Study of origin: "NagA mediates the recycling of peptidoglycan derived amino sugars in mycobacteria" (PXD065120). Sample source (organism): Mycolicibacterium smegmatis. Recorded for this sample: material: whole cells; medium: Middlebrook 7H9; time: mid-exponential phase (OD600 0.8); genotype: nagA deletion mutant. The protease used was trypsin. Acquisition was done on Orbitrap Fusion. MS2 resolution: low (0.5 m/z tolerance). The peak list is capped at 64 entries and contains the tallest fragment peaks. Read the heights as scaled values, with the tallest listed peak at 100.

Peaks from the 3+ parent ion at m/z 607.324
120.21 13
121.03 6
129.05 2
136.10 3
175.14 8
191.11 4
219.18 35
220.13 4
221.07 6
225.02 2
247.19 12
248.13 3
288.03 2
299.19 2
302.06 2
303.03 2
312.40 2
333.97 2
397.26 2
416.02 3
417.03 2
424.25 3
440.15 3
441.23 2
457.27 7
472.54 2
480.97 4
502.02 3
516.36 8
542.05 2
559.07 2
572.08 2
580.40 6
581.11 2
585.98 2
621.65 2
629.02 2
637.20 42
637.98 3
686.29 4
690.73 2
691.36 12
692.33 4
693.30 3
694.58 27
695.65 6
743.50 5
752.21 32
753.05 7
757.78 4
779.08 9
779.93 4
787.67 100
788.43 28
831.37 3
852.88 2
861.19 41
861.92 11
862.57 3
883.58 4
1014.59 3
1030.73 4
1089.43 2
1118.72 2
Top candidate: VFADDLQALRPHPGQR (confidence 0.99)
Modifications: none
Elemental formula: C80H126N26O23
Intensity explained: 66%
Source protein: Histidine ammonia-lyase (hutH, A0QRN7)
Residues whose order the peaks leave open: P11-H12, P13-Q15
Labelled peaks:
120.21 13 immonium F
121.03 6 unknown
129.05 2 unknown
136.10 3 unknown
175.14 8 y1
191.11 4 unknown
219.18 35 a2
220.13 4 unknown
221.07 6 unknown
225.02 2 unknown
247.19 12 b2
248.13 3 unknown
288.03 2 unknown
299.19 2 unknown
302.06 2 unknown
303.03 2 unknown
312.40 2 unknown
333.97 2 unknown
397.26 2 unknown
416.02 3 unknown
417.03 2 unknown
424.25 3 y7++
440.15 3 unknown
441.23 2 unknown
457.27 7 y4
472.54 2 unknown
480.97 4 y8++
502.02 3 unknown
516.36 8 y9++
542.05 2 unknown
559.07 2 unknown
572.08 2 unknown
580.40 6 y10++
581.11 2 unknown
585.98 2 unknown
621.65 2 unknown
629.02 2 unknown
637.20 42 y11++
637.98 3 unknown
686.29 4 unknown
690.73 2 unknown
691.36 12 y6
692.33 4 y6 isotope
693.30 3 unknown
694.58 27 y12++
695.65 6 unknown
743.50 5 unknown
752.21 32 y13++
753.05 7 unknown
757.78 4 unknown
779.08 9 unknown
779.93 4 unknown
787.67 100 y14++
788.43 28 unknown
831.37 3 unknown
852.88 2 unknown
861.19 41 y15++
861.92 11 unknown
862.57 3 unknown
883.58 4 unknown
1014.59 3 unknown
1030.73 4 unknown
1089.43 2 unknown
1118.72 2 unknown